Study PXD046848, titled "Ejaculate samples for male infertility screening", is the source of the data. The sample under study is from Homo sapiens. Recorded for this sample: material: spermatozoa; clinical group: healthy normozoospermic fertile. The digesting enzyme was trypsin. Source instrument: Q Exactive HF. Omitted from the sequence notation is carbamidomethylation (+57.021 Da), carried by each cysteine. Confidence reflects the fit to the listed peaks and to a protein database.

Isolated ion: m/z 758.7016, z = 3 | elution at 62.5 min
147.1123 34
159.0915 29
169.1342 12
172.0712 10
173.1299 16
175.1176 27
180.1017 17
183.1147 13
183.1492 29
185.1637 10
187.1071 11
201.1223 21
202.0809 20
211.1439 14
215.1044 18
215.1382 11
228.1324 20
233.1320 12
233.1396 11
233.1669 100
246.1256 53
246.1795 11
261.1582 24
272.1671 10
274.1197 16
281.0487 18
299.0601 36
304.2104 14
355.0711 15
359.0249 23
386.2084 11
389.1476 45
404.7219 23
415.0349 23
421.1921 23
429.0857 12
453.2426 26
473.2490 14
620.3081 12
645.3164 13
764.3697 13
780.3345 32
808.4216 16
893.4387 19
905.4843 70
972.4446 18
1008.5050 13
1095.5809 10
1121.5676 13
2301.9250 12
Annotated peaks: [(147.1123, "y1"), (233.1669, "a2"), (246.1795, "y2"), (261.1582, "b2"), (389.1476, "internal CLD"), (421.1921, "b3"), (453.2426, "y7++"), (905.4843, "y7"), (972.4446, "b9-H2O"), (1121.5676, "y9")]
Plausible peptides:
1. FICLDVANGYSEHFVEFVK, probability 90%
Mods: only the fixed ones
Chemical formula: C106H152N24O30S
Theoretical neutral mass: 2273.0827 Da
Bond coverage: 6 of 18
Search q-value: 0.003
Species: Homo sapiens
Precursor neutral mass: 2273.083 Da
Order not fixed by the main ion series: F1-I2, L4-Y10, S11-E12, H13-F17